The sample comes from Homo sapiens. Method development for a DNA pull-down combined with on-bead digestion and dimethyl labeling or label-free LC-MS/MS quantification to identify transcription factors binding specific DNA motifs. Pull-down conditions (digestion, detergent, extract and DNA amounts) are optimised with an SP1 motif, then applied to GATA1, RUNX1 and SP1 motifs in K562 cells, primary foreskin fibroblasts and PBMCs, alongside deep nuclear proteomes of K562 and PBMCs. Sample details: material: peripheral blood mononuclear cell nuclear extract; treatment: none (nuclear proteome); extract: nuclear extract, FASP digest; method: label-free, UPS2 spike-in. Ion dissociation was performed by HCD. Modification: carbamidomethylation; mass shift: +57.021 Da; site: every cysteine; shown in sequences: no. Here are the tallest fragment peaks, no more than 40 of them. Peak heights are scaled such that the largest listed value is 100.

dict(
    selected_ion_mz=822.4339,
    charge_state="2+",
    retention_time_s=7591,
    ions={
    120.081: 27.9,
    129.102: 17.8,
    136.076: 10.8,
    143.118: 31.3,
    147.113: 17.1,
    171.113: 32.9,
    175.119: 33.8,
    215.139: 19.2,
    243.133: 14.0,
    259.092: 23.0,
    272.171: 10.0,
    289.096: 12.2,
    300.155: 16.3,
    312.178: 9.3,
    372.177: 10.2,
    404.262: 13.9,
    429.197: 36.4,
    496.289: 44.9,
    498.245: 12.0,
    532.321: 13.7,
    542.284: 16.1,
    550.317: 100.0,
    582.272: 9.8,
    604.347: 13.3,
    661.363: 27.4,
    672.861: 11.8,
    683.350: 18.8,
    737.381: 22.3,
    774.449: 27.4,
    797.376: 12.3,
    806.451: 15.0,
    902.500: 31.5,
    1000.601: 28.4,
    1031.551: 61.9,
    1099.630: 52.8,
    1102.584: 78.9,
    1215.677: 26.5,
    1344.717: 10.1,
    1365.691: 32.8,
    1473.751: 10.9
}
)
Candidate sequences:
  AVEELAEQLEQTKR	0.99
Precursor mass error: +0.4 ppm | Cleavages seen: 11 of 13 | Species: Homo sapiens | Measured neutral mass: 1642.853 Da
Assigned peaks:
  175.12 y1
  404.26 y3
  532.32 y4
  661.36 y5
  774.45 y6
  902.50 y7
  1031.55 y8
  1102.58 y9
  1215.68 y10
  1344.72 y11
  672.86 y11^2
  1473.75 y12
  737.38 y12^2
  171.11 b2
  300.16 b3
  429.20 b4
  542.28 b5
  143.12 a2
  215.14 internal EL-CO
  243.13 internal EL
  259.09 internal EE
  372.18 internal EEL